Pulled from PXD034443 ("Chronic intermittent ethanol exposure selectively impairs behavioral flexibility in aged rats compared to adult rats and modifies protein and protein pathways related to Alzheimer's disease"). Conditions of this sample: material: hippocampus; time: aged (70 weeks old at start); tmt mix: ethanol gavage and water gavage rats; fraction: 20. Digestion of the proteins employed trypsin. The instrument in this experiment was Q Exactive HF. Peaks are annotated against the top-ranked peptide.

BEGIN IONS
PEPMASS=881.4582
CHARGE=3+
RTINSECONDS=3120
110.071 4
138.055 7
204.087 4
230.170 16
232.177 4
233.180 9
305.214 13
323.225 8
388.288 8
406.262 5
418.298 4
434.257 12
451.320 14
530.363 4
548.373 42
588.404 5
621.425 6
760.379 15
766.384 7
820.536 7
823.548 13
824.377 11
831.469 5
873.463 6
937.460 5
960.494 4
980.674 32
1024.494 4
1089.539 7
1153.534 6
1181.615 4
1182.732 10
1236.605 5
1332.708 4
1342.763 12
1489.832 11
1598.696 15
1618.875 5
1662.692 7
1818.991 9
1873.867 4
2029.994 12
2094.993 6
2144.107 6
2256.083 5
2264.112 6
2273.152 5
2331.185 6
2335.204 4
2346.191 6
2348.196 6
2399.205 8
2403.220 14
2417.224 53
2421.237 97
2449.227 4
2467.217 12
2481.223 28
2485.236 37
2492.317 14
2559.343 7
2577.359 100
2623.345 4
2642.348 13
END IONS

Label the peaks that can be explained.
mz,ion
451.320,y1
548.373,y2
980.674,y3
1182.732,y5
1342.763,y6
1489.832,y7
1618.875,y8
1818.991,y10
434.257,b1
824.377,b4
937.460,b5
1024.494,b6
1153.534,b7
1662.692,b11
2094.993,b12
530.363,y2-18
760.379,b4-64
873.463,b5-64
960.494,b6-64
1089.539,b7-64
1236.605,b8-64
1598.696,b11-64
406.262,a1
2642.348,parent
305.214,tag ion

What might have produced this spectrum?
[TMTpro]-EM[Oxidation]QDLSEFC[Carbamidomethyl]SDK[TMTpro]PK[TMTpro] (confidence 99%)

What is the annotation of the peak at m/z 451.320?
Ion y1 is the peak at m/z 451.320: the last residue (K), charge 1+.

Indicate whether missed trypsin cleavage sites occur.
There are none.